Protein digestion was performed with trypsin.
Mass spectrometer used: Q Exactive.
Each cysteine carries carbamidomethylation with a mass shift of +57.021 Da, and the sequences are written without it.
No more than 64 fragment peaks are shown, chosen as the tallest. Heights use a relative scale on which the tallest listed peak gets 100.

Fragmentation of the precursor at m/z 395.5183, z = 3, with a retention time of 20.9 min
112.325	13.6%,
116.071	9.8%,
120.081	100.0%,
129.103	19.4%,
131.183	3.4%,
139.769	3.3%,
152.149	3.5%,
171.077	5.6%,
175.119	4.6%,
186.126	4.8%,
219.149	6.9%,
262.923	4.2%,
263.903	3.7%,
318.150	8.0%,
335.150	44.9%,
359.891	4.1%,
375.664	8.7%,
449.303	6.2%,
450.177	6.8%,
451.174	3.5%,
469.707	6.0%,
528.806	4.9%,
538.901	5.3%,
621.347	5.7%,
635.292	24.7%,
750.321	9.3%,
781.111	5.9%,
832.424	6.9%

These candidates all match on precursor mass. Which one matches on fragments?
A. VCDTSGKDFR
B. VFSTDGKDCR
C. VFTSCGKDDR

B fits best. Matched b and y ions by option: 1 for A, 8 for B and 4 for C.

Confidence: confident, 99%
Peak assignments: 175.119 is y1 +R, 335.150 is y2 +C, 450.177 is y3 +D, 635.292 is y5 +GK, 318.150 is y5++, 750.321 is y6 +D, 375.664 is y6++, 469.707 is y8++ +ST, 219.149 is a2, 120.081 is Imm-F